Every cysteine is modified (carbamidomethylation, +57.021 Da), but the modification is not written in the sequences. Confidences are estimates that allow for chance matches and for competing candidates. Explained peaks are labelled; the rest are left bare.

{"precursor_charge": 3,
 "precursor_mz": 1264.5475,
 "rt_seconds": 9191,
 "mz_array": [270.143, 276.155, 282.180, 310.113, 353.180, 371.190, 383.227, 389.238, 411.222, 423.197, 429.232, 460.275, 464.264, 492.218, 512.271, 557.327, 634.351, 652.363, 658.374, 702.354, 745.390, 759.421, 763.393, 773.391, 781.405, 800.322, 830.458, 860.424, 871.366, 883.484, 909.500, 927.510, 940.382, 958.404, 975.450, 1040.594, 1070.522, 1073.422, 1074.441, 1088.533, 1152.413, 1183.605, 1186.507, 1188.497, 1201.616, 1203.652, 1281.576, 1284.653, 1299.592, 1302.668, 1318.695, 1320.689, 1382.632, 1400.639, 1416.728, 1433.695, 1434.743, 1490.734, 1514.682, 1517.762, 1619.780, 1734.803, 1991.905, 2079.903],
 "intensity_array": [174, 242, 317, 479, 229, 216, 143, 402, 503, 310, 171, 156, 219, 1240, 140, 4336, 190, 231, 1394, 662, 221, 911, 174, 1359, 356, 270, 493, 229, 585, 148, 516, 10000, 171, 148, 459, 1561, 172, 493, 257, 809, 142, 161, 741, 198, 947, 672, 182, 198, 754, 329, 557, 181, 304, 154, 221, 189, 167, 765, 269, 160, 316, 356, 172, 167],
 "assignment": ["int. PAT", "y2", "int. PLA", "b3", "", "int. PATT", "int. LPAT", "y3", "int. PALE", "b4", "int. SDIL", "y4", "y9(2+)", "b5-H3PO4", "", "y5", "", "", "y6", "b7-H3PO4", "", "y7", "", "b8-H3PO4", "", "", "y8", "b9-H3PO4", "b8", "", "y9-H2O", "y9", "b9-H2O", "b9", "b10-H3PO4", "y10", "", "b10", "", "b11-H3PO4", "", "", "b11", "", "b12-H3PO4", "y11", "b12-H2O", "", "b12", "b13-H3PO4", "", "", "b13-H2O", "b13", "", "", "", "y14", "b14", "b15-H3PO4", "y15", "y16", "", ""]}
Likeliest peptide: GHDLS(+79.97)PLASDILTNTS(+79.97)GSMDEGDDYLPATTPALEK - 0.50; GHDLS(+79.97)PLASDILTNTSGS(+79.97)MDEGDDYLPATTPALEK - 0.40; GHDLS(+79.97)PLASDILTNT(+79.97)SGSMDEGDDYLPATTPALEK - 0.10
The doubt is over which residue is modified.
Measured neutral mass: 3790.621 Da

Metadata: Organisms in this study: Macaca mulatta and Rattus norvegicus. Sample conditions: material: dorsolateral prefrontal cortex; time: 25.3 years of age; age group: aged; extract: heat-stable fraction, TiO2 phosphopeptide enrichment. Protease: trypsin. Spectra were acquired on Q Exactive.